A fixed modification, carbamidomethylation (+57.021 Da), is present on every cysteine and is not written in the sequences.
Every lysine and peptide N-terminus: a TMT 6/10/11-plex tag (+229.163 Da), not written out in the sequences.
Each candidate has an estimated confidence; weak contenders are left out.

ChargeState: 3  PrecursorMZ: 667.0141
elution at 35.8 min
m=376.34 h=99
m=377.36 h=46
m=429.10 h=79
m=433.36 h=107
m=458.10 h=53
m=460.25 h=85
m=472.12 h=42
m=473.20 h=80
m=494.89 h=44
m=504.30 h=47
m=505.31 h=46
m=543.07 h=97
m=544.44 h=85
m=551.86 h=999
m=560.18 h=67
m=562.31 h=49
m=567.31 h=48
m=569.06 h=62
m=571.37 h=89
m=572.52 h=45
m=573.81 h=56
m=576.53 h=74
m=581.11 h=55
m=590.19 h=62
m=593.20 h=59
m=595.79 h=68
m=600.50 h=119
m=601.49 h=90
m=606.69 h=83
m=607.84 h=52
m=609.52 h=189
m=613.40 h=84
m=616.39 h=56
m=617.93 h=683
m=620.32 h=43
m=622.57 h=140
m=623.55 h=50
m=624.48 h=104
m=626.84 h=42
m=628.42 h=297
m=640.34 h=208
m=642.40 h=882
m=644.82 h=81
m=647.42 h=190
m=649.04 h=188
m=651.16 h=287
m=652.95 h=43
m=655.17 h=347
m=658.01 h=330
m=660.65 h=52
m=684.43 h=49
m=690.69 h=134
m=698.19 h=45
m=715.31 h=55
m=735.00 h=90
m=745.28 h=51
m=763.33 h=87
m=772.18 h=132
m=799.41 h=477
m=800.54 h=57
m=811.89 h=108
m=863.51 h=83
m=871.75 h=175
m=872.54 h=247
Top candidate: ELVLDNS[Phospho]RSNEGK, probability 0.75 / ELVLDNSRS[Phospho]NEGK, probability 0.20
The peaks do not settle the modification site.
Protein: Acidic leucine-rich nuclear phosphoprotein 32 family member A (ANP32A, P39687)
Position in protein: 21-33
Organism: Homo sapiens
Fragment matches for the leading candidate:
* 376.34 = y1
* 433.36 = y2
* 562.31 = y3
* 763.33 = y5
* 460.25 = y6(2+)
* 658.01 = y9(2+)
* 571.37 = b3
* 684.43 = b4
* 799.41 = b5
* 494.89 = y7-H3PO4(2+)
* 551.86 = y8-H3PO4(2+)
* 609.52 = y9-H3PO4(2+)
* 772.18 = y12-H3PO4(2+)
* 613.40 = b9-H3PO4(2+)
* 735.00 = b11-H3PO4(2+)
* 572.52 = b3 13C
* 800.54 = b5 13C

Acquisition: Organism: Homo sapiens. The sample: strain: HEK293T; material: cells; extract: phosphopeptide enrichment (Fe-NTA); fraction: 5. Proteolysis was carried out with trypsin. Mass spectrometer: Orbitrap Fusion Lumos. Fragmentation method: CID. Fragment m/z values are accurate only to about 0.5.